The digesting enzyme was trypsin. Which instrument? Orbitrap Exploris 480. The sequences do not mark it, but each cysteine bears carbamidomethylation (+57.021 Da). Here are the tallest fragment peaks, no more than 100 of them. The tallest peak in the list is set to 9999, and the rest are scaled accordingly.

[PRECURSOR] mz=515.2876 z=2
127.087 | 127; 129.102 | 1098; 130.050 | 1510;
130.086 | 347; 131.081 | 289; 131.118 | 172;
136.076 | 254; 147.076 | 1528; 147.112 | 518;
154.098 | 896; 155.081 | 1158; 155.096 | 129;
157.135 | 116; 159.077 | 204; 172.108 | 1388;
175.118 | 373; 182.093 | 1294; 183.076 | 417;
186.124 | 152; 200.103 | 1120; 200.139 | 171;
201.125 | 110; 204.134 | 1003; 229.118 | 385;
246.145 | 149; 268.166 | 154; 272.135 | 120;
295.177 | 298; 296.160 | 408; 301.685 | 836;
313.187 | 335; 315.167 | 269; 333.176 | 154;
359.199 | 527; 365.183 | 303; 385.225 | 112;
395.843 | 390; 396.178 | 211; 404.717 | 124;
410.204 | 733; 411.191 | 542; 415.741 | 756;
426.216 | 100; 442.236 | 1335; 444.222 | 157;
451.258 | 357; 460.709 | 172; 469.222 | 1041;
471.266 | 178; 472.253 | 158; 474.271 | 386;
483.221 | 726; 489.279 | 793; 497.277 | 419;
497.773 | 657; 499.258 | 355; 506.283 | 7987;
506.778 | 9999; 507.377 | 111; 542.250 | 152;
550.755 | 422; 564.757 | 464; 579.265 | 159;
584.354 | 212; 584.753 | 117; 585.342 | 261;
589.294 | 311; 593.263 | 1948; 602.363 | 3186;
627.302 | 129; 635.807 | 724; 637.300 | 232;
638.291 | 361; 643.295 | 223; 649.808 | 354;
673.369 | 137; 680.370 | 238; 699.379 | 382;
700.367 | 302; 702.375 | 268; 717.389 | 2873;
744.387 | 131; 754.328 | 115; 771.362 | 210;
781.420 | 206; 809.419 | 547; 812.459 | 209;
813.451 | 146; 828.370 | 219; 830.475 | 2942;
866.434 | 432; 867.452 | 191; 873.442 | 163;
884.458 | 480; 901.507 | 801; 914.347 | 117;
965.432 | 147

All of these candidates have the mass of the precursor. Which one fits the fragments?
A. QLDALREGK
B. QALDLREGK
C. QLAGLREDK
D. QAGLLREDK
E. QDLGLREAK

Answer B: QALDLREGK. The b and y ions that match come to 9 for A, 15 for B, 7 for C, 7 for D and 4 for E.

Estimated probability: 99%
Peak assignments:
129.102: y1-H2O
130.086: y1-NH3
147.112: y1
172.108: a2
182.093: b2-H2O
183.076: b2-NH3
186.124: y2-H2O
200.103: b2
201.125: internal LD-CO
204.134: y2
229.118: internal LD
295.177: b3-H2O
296.160: b3-NH3
301.685: y5 2+
313.187: b3
315.167: y3-H2O
333.176: y3
359.199: y6 2+
404.717: b7-H2O 2+
410.204: b4-H2O
411.191: b4-NH3
415.741: y7 2+
442.236: b8 2+
451.258: y8 2+
471.266: y4-H2O
472.253: y4-NH3
489.279: y4
506.283: precursor-H2O 2+
506.778: precursor-NH3 2+
584.354: y5-H2O
585.342: y5-NH3
602.363: y5
680.370: b6-NH3
699.379: y6-H2O
700.367: y6-NH3
717.389: y6
809.419: b7-NH3
812.459: y7-H2O
813.451: y7-NH3
830.475: y7
866.434: b8-NH3
901.507: y8